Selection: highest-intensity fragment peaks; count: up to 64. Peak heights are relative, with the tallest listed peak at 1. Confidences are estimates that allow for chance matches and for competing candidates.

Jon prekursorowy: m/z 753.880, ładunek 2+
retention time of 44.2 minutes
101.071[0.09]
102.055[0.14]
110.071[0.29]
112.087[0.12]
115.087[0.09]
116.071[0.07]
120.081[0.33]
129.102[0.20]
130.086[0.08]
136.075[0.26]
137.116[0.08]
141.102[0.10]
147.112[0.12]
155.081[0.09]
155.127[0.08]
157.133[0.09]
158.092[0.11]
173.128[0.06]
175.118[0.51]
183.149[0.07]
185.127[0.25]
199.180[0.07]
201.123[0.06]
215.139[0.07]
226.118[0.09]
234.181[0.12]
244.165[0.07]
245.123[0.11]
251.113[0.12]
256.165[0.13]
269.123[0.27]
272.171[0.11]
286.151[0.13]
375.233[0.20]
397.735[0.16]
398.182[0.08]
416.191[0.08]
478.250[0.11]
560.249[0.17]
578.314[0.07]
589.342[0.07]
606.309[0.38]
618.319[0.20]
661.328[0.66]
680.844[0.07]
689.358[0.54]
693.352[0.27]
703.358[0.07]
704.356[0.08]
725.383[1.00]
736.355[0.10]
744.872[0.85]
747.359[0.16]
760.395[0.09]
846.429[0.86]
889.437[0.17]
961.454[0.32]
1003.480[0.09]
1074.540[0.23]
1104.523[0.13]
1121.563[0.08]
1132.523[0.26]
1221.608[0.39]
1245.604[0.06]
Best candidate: ERFLDVENELSR
Assignment confidence: high, 99%
Competing matches: nothing close
Mods: none
Molecular formula: C64H103N19O23
Intensity explained: 57%
Backbone bonds with an ion: 11 of 11
Protein: Centromere protein F (CENPF, P49454)
Protein's organism: Homo sapiens
Measured neutral mass: 1505.745 Da
Residues whose order the peaks leave open: none
Fragment assignments: y1 (175.118), y3 (375.233), y5 (618.319), y6 (747.359), y7 (846.429), y8 (961.454), y9 (1074.540), y10 (1221.608), y11²⁺ (689.358), b2 (286.151), b5 (661.328), b6 (760.395), b7 (889.437), b8 (1003.480), b9 (1132.523), b10 (1245.604), y1-NH3 (158.092), y2-NH3 (245.123), y11-NH3²⁺ (680.844), b2-NH3 (269.123), b3-NH3 (416.191), a1 (102.055), a9 (1104.523), precursor-H2O²⁺ (744.872), internal LS-CO (173.128), internal LS (201.123), imm(R-NH3) (112.087), imm(F) (120.081)

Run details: Derived from Homo sapiens. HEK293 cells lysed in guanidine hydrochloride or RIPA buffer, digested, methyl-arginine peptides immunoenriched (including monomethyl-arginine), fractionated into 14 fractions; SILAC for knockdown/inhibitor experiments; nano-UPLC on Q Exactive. The sample: strain: HEK293; material: cells; extract: total proteome; method: SILAC labelling; fraction: 12. Proteins were subjected to digestion with trypsin. MS2 fragmentation method: HCD.